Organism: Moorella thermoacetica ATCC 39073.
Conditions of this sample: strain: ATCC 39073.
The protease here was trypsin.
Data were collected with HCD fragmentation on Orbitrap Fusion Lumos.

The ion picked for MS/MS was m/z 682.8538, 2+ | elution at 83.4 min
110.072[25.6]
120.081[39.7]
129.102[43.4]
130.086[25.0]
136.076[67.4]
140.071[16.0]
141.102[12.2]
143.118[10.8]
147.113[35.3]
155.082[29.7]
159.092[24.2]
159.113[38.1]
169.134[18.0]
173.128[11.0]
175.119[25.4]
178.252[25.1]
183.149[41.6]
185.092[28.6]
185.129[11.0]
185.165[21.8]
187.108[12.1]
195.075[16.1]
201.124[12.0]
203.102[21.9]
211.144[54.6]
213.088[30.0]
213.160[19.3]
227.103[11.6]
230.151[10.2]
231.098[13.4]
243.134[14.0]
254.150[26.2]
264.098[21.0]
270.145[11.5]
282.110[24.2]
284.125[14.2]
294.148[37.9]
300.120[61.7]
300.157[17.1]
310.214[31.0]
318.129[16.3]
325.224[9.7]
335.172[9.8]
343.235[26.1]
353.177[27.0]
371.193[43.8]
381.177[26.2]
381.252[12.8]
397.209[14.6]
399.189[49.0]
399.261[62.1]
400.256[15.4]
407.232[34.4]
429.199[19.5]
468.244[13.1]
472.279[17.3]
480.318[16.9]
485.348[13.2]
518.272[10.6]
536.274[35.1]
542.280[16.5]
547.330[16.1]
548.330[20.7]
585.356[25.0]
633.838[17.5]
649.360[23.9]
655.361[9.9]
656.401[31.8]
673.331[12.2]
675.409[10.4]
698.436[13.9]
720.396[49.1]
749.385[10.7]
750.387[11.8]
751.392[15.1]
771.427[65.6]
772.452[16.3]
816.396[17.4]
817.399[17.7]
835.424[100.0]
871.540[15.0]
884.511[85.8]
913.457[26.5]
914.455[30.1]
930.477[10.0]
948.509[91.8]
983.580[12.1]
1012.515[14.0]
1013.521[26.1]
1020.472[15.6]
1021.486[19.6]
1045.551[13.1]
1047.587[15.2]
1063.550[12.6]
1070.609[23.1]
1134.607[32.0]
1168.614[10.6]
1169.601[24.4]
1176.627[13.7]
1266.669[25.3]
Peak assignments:
835.424  y7
948.509  y8
884.511  y8-CH4SO
771.427  y7-CH4SO
300.120  b3-H2O
720.396  y6
399.189  b4-H2O
129.102  y1-H2O
294.148  y2
147.113  y1
536.274  y4
407.232  y3
1134.607  y10
656.401  y6-CH4SO
213.088  b2-H2O
343.235  y3-CH4SO
130.086  y1-NH3
649.360  y5
1070.609  y10-CH4SO
203.102  a2
429.199  internal-DALE
472.279  y4-CH4SO
300.157  internal-LDA
318.129  b3
231.098  b2
983.580  y9-CH4SO
230.151  y2-CH4SO
Ranked matches:
  ETSVLDALELM(ox)K: 99%
Mods: oxidation on M11
Chemical formula: C58H101N13O22S
Bond coverage: 10 of 11
Observed mass: 1363.693 Da
Order taken from the database: E1-T2